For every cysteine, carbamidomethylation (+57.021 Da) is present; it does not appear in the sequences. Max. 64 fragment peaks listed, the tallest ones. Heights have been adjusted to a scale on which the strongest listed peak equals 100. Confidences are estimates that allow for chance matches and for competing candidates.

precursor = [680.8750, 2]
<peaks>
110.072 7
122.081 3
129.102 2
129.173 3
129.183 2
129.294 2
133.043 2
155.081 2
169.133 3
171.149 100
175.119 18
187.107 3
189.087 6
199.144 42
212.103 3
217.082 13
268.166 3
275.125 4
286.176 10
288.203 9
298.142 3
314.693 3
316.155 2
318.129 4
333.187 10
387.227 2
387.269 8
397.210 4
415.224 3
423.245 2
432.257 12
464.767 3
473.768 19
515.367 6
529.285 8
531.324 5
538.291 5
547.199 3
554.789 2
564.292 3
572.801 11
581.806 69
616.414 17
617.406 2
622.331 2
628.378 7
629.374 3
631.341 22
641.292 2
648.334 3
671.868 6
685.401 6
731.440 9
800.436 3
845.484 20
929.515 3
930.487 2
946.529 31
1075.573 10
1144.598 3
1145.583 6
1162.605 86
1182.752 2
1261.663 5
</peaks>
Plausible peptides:
1) VVSETNDTKVLR	almost certain, 99%
Modified residues: none
Error: -0.3 ppm
Explained intensity: 83%
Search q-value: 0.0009
Protein: Keratin, type I cytoskeletal 18 (KRT18, P05783)
Position in protein: 418-429
Residues the ladder does not order: none
Annotation: [(171.15, "a2"), (1162.61, "y10"), (581.81, "y10++"), (199.14, "b2"), (946.53, "y8"), (631.34, "y11++"), (845.48, "y7"), (473.77, "y8++"), (175.12, "y1"), (616.41, "y5"), (217.08, "internal SE"), (572.80, "y10-H2O++"), (1075.57, "y9"), (286.18, "b3"), (288.20, "y2"), (731.44, "y6"), (529.29, "y9-H2O++"), (387.27, "y3"), (189.09, "internal SE-CO"), (515.37, "y4"), (671.87, "precursor-H2O++"), (1145.58, "y10-NH3"), (538.29, "y9++"), (1261.66, "y11"), (318.13, "internal SET"), (397.21, "b4-H2O"), (268.17, "b3-H2O"), (1144.60, "y10-H2O"), (187.11, "internal VS"), (464.77, "y8-H2O++"), (423.25, "y7++"), (622.33, "y11-H2O++")]

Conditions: Material from Homo sapiens was analysed. Sample conditions: material: cell line lysate, R-catcher-enriched proteins; treatment: R-catcher pull-down (N-terminal arginylation binder); extract: whole-protein tryptic digest, high-pH RPLC fractionated; fraction: high-pH fraction 05. The enzyme used for digestion was trypsin. For these measurements the instrument was Q Exactive and fragmentation was done by HCD.